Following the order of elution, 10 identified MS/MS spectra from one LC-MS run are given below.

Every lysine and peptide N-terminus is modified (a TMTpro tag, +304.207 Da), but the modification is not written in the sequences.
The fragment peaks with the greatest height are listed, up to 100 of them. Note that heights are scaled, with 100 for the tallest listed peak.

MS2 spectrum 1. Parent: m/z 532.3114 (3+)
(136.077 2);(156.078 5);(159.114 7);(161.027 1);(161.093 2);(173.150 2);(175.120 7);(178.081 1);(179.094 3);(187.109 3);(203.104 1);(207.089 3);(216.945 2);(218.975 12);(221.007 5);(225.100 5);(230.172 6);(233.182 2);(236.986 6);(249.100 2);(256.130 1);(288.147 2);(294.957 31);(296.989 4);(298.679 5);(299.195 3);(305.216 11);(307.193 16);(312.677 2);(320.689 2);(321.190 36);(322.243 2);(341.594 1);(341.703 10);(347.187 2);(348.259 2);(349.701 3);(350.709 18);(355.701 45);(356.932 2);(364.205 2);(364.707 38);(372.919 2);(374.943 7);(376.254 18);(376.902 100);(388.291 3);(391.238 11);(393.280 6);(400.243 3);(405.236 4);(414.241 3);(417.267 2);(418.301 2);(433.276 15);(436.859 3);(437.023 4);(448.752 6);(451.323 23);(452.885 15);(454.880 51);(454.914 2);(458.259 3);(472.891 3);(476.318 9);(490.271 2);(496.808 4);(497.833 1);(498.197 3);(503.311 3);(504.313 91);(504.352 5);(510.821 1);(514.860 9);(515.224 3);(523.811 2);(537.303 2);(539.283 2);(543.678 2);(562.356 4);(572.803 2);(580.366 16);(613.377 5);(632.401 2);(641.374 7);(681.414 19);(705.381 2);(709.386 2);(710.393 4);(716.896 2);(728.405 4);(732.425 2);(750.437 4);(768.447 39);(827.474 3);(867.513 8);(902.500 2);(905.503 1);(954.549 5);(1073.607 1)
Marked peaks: 451.323: y1 +K; 580.366: y2 +E; 681.414: y3 +T; 768.447: y4 +S; 867.513: y5 +V; 954.549: y6 +S; 376.254: b1 +A; 504.313: b2 +Q; 641.374: b3 +H; 321.190: b3++; 728.405: b4 +S; 364.707: b4++; 827.474: b5 +V; 414.241: b5++; 572.803: b8++ +STE; 562.356: y2-H2O; 750.437: y4-H2O; 1073.607: y7-H2O; 537.303: y7-H2O++; 312.677: b3-NH3++; 710.393: b4-H2O; 355.701: b4-H2O++; 405.236: b5-H2O++; 448.752: b6-H2O++; 348.259: a1; 476.318: a2; 613.377: a3; 159.114: SV-CO internal; 187.109: SV internal; 207.089: HS-H2O internal; 225.100: HS internal; 305.216: intact tag
Peptide: AQHSVSTEK, almost certain, 99%
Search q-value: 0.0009

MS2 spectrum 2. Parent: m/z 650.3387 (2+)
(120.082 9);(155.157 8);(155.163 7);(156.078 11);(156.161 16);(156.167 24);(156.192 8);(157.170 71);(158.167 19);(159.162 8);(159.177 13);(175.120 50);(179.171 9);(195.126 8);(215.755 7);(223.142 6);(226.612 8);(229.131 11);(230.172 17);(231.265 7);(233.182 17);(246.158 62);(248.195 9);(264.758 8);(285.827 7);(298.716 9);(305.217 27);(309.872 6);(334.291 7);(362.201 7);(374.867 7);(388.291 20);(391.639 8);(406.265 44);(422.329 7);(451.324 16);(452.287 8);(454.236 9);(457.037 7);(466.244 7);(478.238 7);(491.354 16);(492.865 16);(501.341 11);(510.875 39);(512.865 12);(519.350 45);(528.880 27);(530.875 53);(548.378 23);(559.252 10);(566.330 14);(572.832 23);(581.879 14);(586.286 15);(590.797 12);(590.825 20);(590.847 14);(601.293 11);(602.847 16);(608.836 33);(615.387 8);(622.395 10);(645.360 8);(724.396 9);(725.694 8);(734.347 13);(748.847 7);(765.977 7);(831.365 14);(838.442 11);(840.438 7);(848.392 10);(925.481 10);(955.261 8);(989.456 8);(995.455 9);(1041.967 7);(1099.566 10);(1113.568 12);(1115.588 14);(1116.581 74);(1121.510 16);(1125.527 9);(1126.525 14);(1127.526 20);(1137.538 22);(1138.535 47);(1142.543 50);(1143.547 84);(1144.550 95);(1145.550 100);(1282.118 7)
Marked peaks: 175.120: y1 +R; 246.158: y2 +A; 734.347: y7; 848.392: y8 +N; 452.287: b1 +F; 566.330: b2 +N; 724.396: b4 +TG; 838.442: b5 +N; 925.481: b6 +S; 229.131: y2-NH3; 559.252: y5-NH3; 831.365: y8-NH3; 120.082: immonium F; 305.217: intact tag
Peptide: FNTGNSEAR, highly likely, 90%
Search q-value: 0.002

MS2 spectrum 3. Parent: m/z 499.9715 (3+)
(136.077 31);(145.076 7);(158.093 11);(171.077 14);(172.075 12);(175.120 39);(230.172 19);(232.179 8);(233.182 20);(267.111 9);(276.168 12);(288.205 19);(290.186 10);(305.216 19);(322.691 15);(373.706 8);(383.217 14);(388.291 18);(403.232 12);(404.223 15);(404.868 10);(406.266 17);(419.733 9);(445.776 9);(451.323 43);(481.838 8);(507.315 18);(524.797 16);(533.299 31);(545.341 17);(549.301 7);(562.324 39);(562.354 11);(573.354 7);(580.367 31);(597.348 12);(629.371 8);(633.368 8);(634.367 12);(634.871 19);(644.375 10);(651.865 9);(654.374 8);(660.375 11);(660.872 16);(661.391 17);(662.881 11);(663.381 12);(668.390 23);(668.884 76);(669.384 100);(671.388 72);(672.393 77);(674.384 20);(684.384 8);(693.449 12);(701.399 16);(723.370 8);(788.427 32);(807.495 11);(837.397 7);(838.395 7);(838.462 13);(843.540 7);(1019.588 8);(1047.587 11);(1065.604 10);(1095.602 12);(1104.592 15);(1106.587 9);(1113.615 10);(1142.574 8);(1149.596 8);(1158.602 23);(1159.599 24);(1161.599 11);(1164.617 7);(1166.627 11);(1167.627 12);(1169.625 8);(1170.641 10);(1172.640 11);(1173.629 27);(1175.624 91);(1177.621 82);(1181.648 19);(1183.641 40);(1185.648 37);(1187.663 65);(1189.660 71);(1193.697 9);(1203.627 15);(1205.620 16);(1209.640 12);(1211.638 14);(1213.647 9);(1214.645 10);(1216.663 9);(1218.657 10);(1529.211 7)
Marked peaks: 451.323: y1 +K; 580.367: y2 +E; 693.449: y3 +L; 807.495: y4 +N; 406.266: b1 +T; 403.232: b4++ +REN; 1047.587: b6 +LE; 562.354: y2-H2O; 545.341: b2-NH3; 674.384: b3-NH3; 788.427: b4-NH3; 1019.588: a6; 305.216: intact tag
Peptide: TRENLEK, highly likely, 90%
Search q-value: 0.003

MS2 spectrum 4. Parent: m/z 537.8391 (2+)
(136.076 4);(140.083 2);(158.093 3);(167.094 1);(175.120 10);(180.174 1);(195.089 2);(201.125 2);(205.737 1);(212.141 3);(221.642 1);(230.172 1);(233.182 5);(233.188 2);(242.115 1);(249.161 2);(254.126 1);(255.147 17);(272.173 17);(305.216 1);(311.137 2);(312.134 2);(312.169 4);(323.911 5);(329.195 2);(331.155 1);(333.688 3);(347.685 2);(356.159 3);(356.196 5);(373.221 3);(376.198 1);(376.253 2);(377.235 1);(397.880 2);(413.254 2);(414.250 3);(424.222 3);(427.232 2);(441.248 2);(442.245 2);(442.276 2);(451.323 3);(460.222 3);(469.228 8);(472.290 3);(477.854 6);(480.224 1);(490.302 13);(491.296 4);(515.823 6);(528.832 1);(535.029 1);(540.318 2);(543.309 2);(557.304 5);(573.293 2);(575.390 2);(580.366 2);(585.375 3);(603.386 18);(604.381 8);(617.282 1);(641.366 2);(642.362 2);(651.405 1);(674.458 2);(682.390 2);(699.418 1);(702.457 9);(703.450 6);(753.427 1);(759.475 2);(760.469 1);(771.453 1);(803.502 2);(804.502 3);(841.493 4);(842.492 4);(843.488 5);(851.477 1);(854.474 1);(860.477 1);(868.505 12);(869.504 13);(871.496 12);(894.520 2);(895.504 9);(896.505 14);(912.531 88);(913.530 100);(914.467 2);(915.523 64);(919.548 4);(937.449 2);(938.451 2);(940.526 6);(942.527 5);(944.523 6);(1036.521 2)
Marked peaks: 175.120: y1 +R; 272.173: y2 +P; 373.221: y3 +T; 472.290: y4 +V; 585.375: y5 +L; 699.418: y6 +N; 376.253: b1 +A; 490.302: b2 +N; 603.386: b3 +L; 702.457: b4 +V; 803.502: b5 +T; 158.093: y1-NH3; 255.147: y2-NH3; 356.196: y3-NH3; 682.390: y6-NH3; 575.390: a3; 674.458: a4; 528.832: precursor-H2O++; 305.216: intact tag
Peptide: ANLVTPR, almost certain, 99%
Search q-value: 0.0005

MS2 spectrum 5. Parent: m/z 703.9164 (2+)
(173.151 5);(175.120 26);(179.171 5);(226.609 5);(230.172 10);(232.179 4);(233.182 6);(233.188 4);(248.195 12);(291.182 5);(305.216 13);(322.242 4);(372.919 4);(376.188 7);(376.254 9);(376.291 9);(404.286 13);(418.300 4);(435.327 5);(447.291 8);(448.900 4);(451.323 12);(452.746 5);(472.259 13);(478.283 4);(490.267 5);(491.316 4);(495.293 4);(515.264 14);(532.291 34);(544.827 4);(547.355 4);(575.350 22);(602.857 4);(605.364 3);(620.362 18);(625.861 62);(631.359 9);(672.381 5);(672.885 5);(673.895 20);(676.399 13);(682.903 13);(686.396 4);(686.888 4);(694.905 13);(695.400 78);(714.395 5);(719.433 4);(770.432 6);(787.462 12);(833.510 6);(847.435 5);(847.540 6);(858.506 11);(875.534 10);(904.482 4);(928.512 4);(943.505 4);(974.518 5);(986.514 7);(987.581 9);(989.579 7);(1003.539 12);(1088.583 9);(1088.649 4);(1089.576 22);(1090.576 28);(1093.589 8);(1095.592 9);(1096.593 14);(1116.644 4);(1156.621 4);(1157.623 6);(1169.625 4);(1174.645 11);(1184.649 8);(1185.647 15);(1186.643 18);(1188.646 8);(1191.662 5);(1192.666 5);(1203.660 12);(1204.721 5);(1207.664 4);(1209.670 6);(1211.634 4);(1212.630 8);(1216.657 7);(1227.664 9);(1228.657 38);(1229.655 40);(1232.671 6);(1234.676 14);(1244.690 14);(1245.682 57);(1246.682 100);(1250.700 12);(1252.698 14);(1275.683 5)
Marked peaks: 175.120: y1 +R; 532.291: y4 +PPY; 787.462: y6 +VR; 1003.539: y8 +SE; 404.286: b1 +V; 491.316: b2 +S; 620.362: b3 +E; 719.433: b4 +V; 875.534: b5 +R; 515.264: y4-NH3; 770.432: y6-NH3; 986.514: y8-NH3; 858.506: b5-NH3; 478.283: b6-NH3++; 376.291: a1; 847.540: a5; 694.905: precursor-H2O++; 695.400: precursor-NH3++; 472.259: SEVR internal; 305.216: intact tag
Peptide: VSEVRPPYR, highly likely, 90%
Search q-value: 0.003

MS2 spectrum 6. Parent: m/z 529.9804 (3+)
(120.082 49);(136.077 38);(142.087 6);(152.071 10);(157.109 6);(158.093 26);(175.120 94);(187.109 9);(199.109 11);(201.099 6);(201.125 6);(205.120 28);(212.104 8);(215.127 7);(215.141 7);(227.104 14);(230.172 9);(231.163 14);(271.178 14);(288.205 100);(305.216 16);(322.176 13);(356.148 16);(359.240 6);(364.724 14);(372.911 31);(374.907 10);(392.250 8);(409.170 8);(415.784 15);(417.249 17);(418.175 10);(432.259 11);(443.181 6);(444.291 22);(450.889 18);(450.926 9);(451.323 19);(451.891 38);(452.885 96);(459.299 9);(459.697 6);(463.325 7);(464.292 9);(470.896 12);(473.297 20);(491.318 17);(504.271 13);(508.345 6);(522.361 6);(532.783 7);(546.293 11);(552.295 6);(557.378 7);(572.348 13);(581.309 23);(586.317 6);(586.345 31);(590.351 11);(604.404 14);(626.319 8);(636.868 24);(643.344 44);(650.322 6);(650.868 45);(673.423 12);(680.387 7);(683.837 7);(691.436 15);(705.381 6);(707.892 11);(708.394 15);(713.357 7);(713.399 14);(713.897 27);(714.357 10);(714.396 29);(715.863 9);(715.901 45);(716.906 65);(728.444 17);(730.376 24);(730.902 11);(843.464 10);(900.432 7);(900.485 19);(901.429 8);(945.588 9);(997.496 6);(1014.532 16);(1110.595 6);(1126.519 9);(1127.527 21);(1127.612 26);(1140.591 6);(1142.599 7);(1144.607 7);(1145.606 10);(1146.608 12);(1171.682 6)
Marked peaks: 175.120: y1 +R; 288.205: y2 +I; 417.249: y3 +E; 546.293: y4 +E; 643.344: y5 +P; 322.176: y5++; 730.376: y6 +S; 843.464: y7 +L; 900.485: y8 +G; 1014.532: y9 +N; 1127.612: y10 +I; 231.163: b1++ +R; 945.588: b6; 473.297: b6++; 1171.682: b8 +PE; 586.345: b8++; 650.868: b9++ +E; 157.109: y1-H2O; 158.093: y1-NH3; 271.178: y2-NH3; 626.319: y5-NH3; 713.357: y6-NH3; 997.496: y9-NH3; 1110.595: y10-NH3; 557.378: b2-NH3; 728.444: b4-NH3; 364.724: b4-NH3++; 464.292: b6-H2O++; 356.148: PEE internal; 443.181: SPEE internal; 305.216: intact tag
Peptide: RINGLSPEEIR, almost certain, 99%
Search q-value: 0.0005

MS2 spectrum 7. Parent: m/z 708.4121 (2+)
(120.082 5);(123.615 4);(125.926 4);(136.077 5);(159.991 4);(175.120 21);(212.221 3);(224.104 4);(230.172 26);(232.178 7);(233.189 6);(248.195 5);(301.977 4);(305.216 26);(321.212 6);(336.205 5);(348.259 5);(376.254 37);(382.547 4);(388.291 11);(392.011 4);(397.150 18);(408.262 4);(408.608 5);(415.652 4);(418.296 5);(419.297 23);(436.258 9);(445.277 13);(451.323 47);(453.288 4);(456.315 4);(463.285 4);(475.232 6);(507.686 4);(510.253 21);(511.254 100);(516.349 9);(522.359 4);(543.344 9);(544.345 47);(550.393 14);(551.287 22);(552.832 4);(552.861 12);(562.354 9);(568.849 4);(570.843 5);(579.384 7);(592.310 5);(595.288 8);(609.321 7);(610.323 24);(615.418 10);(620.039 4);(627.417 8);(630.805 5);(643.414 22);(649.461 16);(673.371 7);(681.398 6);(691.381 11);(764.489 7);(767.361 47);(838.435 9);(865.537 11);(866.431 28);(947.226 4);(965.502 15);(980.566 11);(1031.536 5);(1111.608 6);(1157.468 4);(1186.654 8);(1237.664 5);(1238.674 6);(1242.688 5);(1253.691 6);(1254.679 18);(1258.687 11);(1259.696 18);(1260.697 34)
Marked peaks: 451.323: y1 +K; 550.393: y2 +V; 649.461: y3 +V; 764.489: y4 +D; 865.537: y5 +T; 980.566: y6 +D; 436.258: b1 +M; 551.287: b2 +D; 767.361: b4 +TD; 866.431: b5 +V; 965.502: b6 +V; 408.262: a1; 838.435: a5; 305.216: intact tag
Peptide: MDTDVVK, almost certain, 99%
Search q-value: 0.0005

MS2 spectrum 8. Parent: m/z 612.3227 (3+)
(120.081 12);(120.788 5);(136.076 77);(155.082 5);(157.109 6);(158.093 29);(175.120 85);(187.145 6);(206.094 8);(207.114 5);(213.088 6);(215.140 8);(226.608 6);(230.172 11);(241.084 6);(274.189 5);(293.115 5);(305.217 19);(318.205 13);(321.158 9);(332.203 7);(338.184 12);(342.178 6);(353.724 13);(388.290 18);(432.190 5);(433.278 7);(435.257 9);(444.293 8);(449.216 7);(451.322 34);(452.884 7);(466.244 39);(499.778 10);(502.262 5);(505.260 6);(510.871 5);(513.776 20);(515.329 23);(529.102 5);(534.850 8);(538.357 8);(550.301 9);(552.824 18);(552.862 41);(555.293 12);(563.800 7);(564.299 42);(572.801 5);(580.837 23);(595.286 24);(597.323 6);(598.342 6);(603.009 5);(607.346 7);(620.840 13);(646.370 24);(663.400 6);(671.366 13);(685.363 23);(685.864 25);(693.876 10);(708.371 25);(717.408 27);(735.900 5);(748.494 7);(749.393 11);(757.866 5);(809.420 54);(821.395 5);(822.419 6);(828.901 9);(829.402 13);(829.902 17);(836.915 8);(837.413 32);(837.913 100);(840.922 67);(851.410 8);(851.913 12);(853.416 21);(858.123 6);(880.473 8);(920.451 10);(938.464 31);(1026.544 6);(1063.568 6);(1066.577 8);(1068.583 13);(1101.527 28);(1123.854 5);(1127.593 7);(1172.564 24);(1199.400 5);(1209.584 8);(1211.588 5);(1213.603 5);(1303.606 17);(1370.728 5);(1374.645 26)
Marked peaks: 175.120: y1 +R; 338.184: y2 +Y; 466.244: y3 +Q; 595.286: y4 +E; 708.371: y5 +L; 809.420: y6 +T; 938.464: y7 +E; 1101.527: y8 +Y; 1172.564: y9 +A; 1303.606: y10 +M; 1374.645: y11 +A; 663.400: b3 +RAM; 332.203: b3++; 1026.544: b6 +AYE; 513.776: b6++; 1127.593: b7 +T; 564.299: b7++; 620.840: b8++ +L; 685.363: b9++ +E; 749.393: b10++ +Q; 157.109: y1-H2O; 158.093: y1-NH3; 321.158: y2-NH3; 449.216: y3-NH3; 920.451: y7-H2O; 515.329: b2-NH3; 646.370: b3-NH3; 717.408: b4-NH3; 880.473: b5-NH3; 505.260: b6-NH3++; 555.293: b7-H2O++; 822.419: b11-NH3++; 187.145: TL-CO internal; 215.140: TL internal; 293.115: YE internal; 136.076: immonium Y; 305.217: intact tag; 685.864: b9++ isotope
Peptide: RAMAYETLEQYR, almost certain, 99%
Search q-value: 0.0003

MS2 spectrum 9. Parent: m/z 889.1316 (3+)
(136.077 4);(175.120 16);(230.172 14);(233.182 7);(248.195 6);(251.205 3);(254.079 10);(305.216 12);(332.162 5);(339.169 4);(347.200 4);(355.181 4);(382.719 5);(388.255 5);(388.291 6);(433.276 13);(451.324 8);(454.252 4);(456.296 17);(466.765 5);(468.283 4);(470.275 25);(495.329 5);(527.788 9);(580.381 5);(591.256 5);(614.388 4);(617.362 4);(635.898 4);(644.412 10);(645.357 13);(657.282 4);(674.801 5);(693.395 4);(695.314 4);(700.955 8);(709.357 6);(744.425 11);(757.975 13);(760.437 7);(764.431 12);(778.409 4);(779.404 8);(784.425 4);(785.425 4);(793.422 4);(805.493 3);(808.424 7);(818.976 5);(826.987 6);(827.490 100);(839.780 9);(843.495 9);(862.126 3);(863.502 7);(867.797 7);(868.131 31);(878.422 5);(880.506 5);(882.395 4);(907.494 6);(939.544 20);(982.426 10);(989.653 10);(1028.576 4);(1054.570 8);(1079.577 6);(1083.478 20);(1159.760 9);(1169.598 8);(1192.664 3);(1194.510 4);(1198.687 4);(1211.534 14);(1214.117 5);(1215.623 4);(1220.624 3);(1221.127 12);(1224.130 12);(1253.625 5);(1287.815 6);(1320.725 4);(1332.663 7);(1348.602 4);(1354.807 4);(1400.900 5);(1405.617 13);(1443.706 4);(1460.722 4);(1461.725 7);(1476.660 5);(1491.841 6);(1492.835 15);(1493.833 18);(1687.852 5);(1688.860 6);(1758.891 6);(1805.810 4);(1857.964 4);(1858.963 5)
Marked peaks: 175.120: y1 +R; 939.544: y6; 470.275: y6++; 1054.570: y7 +D; 527.788: y7++; 1169.598: y8 +D; 1332.663: y9 +Y; 1460.722: y10 +Q; 1687.852: y12 +NL; 1758.891: y13 +A; 1857.964: y14 +V; 709.357: b3 +M(+15.99)QE; 808.424: b4 +V; 907.494: b5 +V; 1443.706: y10-NH3; 778.409: y11-H2O++; 645.357: b3-CH4SO; 744.425: b4-CH4SO; 843.495: b5-CH4SO; 1028.576: b7-CH4SO; 867.797: precursor-CH4SO+++; 136.077: immonium Y; 305.216: intact tag; 1461.725: y10 isotope; 1688.860: y12 isotope; 1858.963: y14 isotope
Peptide: M(+15.99)QEVVANLQYDDGSGMKR, almost certain, 99%
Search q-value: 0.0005

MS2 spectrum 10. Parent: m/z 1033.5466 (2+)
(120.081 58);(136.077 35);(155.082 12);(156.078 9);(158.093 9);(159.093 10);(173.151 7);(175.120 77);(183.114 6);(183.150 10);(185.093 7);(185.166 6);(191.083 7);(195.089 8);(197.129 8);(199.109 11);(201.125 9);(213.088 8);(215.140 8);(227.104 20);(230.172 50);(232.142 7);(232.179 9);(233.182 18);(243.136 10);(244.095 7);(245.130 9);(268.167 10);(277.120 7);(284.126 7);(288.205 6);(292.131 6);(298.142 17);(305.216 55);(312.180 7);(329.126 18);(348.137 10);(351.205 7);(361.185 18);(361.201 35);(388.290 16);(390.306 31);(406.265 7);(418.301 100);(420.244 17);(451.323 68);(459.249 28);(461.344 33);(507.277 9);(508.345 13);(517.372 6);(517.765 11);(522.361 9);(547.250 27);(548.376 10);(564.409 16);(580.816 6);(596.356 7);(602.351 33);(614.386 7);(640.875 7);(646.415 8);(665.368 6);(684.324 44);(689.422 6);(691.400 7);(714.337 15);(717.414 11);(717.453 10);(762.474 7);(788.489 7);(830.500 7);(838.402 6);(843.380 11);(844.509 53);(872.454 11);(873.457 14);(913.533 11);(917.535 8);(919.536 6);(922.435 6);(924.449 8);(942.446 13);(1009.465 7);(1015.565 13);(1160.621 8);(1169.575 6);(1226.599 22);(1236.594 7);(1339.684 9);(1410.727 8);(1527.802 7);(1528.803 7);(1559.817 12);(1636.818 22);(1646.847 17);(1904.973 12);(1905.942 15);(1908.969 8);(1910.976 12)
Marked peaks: 175.120: y1 +R; 232.142: y2 +G; 361.185: y3 +E; 547.250: y5 +AD; 1009.465: y9; 1236.594: y11 +QV; 1559.817: y14 +PII; 1646.847: y15 +S; 420.244: b1 +D; 507.277: b2 +S; 717.414: b4 +PI; 830.500: b5 +I; 158.093: y1-NH3; 689.422: a4; 136.077: immonium Y; 305.216: intact tag
Peptide: DSPIIQVLAYDADEGR, almost certain, 99%
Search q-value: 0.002

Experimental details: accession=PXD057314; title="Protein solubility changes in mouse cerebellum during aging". Source species: Mus musculus. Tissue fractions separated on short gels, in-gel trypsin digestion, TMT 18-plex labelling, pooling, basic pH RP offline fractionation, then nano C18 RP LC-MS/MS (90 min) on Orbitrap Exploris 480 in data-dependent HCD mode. Recorded for this sample: run type: fraction series; material: cerebellum; fraction: 64. Digestion enzyme: trypsin. Recorded with HCD fragmentation (instrument: Orbitrap Exploris 480).